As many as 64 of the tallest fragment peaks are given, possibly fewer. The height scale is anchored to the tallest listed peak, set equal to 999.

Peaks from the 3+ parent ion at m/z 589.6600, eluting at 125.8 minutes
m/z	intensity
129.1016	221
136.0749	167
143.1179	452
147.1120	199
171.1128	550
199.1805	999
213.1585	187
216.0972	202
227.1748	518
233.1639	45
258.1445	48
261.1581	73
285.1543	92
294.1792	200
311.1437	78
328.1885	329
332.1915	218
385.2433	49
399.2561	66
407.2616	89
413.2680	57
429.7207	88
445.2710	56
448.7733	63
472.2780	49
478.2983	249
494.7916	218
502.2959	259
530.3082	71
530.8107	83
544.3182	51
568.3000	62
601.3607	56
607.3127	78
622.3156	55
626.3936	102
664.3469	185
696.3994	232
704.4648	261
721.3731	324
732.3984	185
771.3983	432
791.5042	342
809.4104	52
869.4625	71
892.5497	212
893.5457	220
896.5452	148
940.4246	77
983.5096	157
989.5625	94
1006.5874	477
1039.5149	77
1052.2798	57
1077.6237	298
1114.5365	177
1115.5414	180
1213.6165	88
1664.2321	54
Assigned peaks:
147.1120 y1 +K
332.1915 y3 +GQ
445.2710 y4 +I
502.2959 y5 +G
601.3607 y6 +V
732.3984 y7 +M
869.4625 y8 +H
983.5096 y9 +N
1114.5365 y10 +M
1213.6165 y11 +V
607.3127 y11^2
721.3731 y13^2 +DI
227.1748 b2 +II
129.1016 y1-H2O
258.1445 y2-NH3
199.1805 a2
1115.5414 y10 13C
Leading candidate: IIVDIVMNHMVGIGQK
Assignment confidence: 99%
Modified residues: none | Elemental formula: C78H135N21O21S2 | Precursor error: -0.1 ppm | Share of listed intensity explained: 36% | Backbone bonds with an ion: 12 of 15 | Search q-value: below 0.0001 | Source protein: Alpha-amylase (C50B6.7, P91982) | Protein positions: 115-130 | Organism: Caenorhabditis elegans | Neutral mass: 1765.958 Da | Order not fixed by the main ion series: D4-I5, G14-Q15
Probably co-isolated: VANTSLIALFK [z=2] - b2 171.1128, b3 285.1543, y2 294.1792, y3 407.2616, y4 478.2983, y6 704.4648, y7 791.5042, y8 892.5497, y9 1006.5874, y10 1077.6237

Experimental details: The sample under study is from Caenorhabditis elegans. The sample: material: whole worms; extract: tryptic digest of worm lysate. The digest was prepared with trypsin. Acquisition was done on Q Exactive.